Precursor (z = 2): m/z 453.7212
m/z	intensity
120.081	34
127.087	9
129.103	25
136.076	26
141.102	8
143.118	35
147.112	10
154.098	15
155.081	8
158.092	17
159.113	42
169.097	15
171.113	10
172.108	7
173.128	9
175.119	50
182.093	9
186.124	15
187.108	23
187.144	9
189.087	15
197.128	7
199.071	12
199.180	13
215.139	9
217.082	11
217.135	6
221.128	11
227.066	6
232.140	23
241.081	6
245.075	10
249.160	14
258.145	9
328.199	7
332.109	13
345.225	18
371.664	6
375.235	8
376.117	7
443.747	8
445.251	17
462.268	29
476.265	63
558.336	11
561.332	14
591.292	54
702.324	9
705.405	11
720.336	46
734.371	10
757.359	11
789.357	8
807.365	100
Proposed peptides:
1. VSEDMLGR - high
Modified residues: none
Molecular formula: C36H63N11O14S
Calculated monoisotopic mass: 905.4277 Da
Matched intensity: 61%
Backbone bonds with an ion: 7 of 7
Observed mass: 905.428 Da
Fragment matches: 143.12 is int(LG-CO), 158.09 is y1-NH3, 159.11 is a2, 169.10 is b2-H2O, 171.11 is int(LG), 175.12 is y1, 187.11 is b2, 189.09 is int(SE-CO), 199.07 is int(SE-H2O), 217.08 is int(SE), 227.07 is int(ED-H2O), 232.14 is y2, 245.08 is int(ED), 328.20 is y3-NH3, 332.11 is int(SED), 345.23 is y3, 376.12 is int(EDM), 476.27 is y4, 591.29 is y5, 702.32 is y6-H2O, 720.34 is y6, 789.36 is y7-H2O, 807.37 is y7

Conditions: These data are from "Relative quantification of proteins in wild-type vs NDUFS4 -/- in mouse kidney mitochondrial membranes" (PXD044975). The sample was prepared from Mus musculus. Sample conditions: material: kidney mitochondrial membranes; genotype: wild type; health: healthy; time: age 4-5 weeks. Proteolysis: trypsin. Fragmentation was carried out by HCD, with Q Exactive HF as the instrument.